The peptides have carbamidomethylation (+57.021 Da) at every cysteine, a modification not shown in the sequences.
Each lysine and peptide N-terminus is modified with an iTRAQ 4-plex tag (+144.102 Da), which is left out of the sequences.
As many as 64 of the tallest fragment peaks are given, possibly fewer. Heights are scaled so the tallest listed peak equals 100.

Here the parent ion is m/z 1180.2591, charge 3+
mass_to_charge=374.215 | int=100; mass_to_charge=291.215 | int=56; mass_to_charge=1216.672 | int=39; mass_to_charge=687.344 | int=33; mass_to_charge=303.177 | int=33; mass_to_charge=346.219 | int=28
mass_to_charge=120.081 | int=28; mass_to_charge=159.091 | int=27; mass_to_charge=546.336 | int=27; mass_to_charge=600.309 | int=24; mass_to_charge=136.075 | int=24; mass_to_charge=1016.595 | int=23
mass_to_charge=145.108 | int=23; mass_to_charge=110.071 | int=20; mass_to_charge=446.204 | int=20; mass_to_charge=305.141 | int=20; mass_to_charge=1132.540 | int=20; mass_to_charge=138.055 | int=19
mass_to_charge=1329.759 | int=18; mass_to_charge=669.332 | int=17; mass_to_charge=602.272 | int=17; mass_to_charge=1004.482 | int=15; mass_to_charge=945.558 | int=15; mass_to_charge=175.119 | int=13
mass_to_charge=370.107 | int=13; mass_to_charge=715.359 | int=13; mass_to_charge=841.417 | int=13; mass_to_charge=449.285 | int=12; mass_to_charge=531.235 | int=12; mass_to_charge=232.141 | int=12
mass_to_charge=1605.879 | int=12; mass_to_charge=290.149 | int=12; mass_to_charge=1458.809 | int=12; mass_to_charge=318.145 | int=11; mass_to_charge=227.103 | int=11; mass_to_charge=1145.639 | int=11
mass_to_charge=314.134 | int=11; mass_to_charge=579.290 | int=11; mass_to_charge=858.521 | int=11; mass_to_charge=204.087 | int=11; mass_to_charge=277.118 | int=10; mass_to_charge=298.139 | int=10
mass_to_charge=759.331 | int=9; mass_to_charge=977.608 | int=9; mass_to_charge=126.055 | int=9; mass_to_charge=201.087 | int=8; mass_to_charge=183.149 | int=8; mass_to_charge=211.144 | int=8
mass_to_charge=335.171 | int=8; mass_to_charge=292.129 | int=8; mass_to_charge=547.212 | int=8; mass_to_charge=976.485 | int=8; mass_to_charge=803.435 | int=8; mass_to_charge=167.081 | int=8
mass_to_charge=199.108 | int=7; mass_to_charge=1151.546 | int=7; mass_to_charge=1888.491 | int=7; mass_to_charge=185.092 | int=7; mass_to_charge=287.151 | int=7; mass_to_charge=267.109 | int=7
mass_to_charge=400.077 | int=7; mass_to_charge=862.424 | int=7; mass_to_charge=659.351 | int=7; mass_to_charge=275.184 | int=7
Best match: SAAPESPGYQWLSDGSGVFEIAEASGVRPGTK [very high]
Molecular formula: C151[13C]6H240N40[15N]2O51
Theoretical neutral mass: 3537.7620 Da
Precursor mass error: -1.8 ppm
Matched intensity: 75%
Backbone bonds with an ion: 19 of 31
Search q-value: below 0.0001
Source protein: Heat shock protein 75 kDa, mitochondrial (Trap1, Q9CQN1)
Location: 223-254
Measured neutral mass: 3537.755 Da
Residues whose order the peaks leave open: P4-E5, P7-G8, W11-V18, G26-R28, G30-T31
Interpreted peaks: b3 374.22; y1 291.22; y11 1216.67; b6 687.34; b2 303.18; a3 346.22; Imm-F 120.08; Imm-W 159.09; y4 546.34; b5 600.31; Imm-Y 136.08; y9 1016.60; intact tag 145.11; int. PGYQ 446.20; b10 1132.54; y12 1329.76; b6-H2O 669.33; b9 1004.48; y8 945.56; b8 841.42; y3 449.29; b1 232.14; y14 1605.88; y13 1458.81; int. PGY 318.15; int. PE 227.10; y10 1145.64; int. PES 314.13; y7 858.52; int. FE 277.12; int. APE 298.14; int. AE 201.09; int. YQ 292.13; a9 976.49; y14²⁺ 803.44; int. SP-H2O 167.08; int. PE-CO 199.11; int. SP 185.09; a6 659.35; a2 275.18

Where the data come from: The sample material stems from Mus musculus. Conditions of this sample: material: sperm; itraq mix: Cmtm4 knockout and wild type. The proteins were cleaved with trypsin. Measured on Q Exactive.